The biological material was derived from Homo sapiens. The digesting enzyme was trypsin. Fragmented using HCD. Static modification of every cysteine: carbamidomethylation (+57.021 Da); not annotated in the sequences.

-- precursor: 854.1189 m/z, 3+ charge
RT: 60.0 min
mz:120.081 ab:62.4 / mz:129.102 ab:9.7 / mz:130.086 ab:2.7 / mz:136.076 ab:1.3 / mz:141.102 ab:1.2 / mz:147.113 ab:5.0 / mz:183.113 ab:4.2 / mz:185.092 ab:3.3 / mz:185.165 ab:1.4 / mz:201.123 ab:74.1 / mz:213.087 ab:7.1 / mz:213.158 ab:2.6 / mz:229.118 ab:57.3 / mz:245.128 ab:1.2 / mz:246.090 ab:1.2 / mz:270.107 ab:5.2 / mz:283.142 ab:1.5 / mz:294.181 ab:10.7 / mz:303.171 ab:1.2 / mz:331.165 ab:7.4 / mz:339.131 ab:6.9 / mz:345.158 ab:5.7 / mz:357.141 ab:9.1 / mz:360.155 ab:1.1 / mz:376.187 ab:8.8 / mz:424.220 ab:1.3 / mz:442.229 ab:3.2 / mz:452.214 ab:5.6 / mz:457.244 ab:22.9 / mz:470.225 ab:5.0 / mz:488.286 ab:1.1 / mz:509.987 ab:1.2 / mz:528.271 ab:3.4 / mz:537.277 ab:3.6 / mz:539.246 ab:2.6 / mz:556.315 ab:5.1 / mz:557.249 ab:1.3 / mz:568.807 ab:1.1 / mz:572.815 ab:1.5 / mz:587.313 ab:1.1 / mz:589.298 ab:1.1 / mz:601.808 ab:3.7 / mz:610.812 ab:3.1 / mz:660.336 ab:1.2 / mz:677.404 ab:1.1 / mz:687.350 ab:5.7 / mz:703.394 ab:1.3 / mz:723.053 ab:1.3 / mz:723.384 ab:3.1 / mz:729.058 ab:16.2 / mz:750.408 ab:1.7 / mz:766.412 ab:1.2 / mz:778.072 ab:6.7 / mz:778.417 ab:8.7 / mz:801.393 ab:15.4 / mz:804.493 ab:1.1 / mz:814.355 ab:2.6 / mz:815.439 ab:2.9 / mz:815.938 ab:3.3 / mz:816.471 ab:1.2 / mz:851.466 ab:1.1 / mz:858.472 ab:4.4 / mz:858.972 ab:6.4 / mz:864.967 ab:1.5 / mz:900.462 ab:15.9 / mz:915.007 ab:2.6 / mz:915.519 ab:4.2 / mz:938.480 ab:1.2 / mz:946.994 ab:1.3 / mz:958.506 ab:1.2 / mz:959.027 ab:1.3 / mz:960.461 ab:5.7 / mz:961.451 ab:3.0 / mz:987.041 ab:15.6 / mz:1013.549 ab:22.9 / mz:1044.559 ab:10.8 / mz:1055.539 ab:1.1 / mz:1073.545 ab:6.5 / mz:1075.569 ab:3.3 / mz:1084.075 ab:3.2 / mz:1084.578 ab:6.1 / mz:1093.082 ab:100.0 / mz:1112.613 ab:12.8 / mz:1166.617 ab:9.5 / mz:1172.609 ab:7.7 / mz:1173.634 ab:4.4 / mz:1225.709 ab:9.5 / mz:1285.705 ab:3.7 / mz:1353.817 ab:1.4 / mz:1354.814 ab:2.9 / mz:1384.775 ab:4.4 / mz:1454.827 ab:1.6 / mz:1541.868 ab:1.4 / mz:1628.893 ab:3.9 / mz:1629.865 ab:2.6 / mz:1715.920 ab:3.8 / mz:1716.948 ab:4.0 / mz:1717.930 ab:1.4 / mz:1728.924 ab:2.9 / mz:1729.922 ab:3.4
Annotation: 147.113 -> y1 +K; 294.181 -> y2 +F; 457.244 -> y3 +Y; 556.315 -> y4 +V; 687.350 -> y5 +M; 801.393 -> y6 +N; 900.462 -> y7 +V; 1013.549 -> y8 +L; 1112.613 -> y9 +V; 1225.709 -> y10 +L; 1353.817 -> y11 +K; 677.404 -> y11++; 1454.827 -> y12 +T; 1541.868 -> y13 +S; 1628.893 -> y14 +S; 1715.920 -> y15 +S; 858.472 -> y15++; 915.007 -> y16++ +I; 987.041 -> y18++ +GS; 1044.559 -> y19++ +D; 1093.082 -> y20++ +P; 729.058 -> y20+++; 1166.617 -> y21++ +F; 229.118 -> b2 +DL; 376.187 -> b3 +F; 129.102 -> y1-H2O; 130.086 -> y1-NH3; 442.229 -> y7-NH3++; 1084.075 -> y20-H2O++; 1084.578 -> y20-NH3++; 201.123 -> a2; 185.092 -> int. PD-CO; 185.165 -> int. LV-CO; 213.087 -> int. PD; 213.158 -> int. LV; 245.128 -> int. FP; 246.090 -> int. NM; 270.107 -> int. PDG; 345.158 -> int. VNM; 357.141 -> int. PDGS; 360.155 -> int. FPD; 470.225 -> int. PDGSI; 120.081 -> immonium F; 136.076 -> immonium Y; 858.972 -> y15++ 13C
Suggested sequence: DLFPDGSISSSTKLVLVNMVYFK
How sure: 99%
Mods: none
Elemental formula: C118H186N26O35S
Monoisotopic mass: 2559.3295 Da
Cleavages seen: 20 of 22